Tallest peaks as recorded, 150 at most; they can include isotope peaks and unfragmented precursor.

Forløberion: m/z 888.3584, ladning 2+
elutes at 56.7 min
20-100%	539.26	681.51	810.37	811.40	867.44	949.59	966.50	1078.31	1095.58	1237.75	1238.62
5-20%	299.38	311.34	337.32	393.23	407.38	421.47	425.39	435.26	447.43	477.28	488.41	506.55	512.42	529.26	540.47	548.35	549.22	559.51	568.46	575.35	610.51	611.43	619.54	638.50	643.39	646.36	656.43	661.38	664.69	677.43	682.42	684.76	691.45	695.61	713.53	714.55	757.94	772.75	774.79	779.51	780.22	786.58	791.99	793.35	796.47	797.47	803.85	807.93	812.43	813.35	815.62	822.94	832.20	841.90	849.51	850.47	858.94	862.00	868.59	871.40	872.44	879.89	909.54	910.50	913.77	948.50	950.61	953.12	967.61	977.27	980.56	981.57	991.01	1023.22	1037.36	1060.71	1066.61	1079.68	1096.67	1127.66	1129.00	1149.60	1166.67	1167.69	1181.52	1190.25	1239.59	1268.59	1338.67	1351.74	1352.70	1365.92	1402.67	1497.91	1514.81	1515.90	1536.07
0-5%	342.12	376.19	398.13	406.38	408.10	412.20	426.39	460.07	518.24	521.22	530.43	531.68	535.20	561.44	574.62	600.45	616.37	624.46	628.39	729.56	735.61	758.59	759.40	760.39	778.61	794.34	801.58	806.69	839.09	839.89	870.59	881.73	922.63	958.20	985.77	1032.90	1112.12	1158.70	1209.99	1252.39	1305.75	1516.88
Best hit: EM[+15.9949]EENFAVEAANYQD
Conf.: secure
Mods: oxidation on M2; Error: +1.7 ppm; Backbone bonds with an ion: 10 of 14; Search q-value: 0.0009; Source protein: Vimentin (VIM, P08670); Residues: 346-360; Protein's organism: Homo sapiens; Precursor neutral mass: 1774.702 Da; Termini: one end was not made by the enzyme; Residues the ladder does not order: E1-E3, E4-N5, Q14-D15
Explained peaks:
406.38 → b3
407.38 → y3-H2O
425.39 → y3
426.39 → y3+i
539.26 → y4
610.51 → y5
681.51 → y6
682.42 → y6+i
779.51 → b6-NH3
796.47 → b6
797.47 → b6+i
810.37 → y7
811.40 → y7+i
849.51 → b7-H2O
850.47 → b7-NH3
867.44 → b7
868.59 → b7+i
909.54 → y8
910.50 → y8+i
948.50 → b8-H2O
949.59 → b8-NH3
950.61 → b8-NH3+i
966.50 → b8
967.61 → b8+i
980.56 → y9
981.57 → y9+i
1095.58 → b9
1096.67 → b9+i
1127.66 → y10
1149.60 → b10-NH3
1166.67 → b10
1237.75 → b11
1238.62 → b11+i
1351.74 → b12
1352.70 → y12-H2O
1514.81 → b13
1515.90 → b13+i

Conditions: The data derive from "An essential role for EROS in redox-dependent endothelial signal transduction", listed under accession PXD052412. Species: Homo sapiens. Recorded for this sample: strain: HUVEC; material: cells. The proteins underwent trypsin digestion. Instrument: LTQ Orbitrap Elite (fragmentation by CID). The fragment scans are low resolution (about ±0.5 m/z).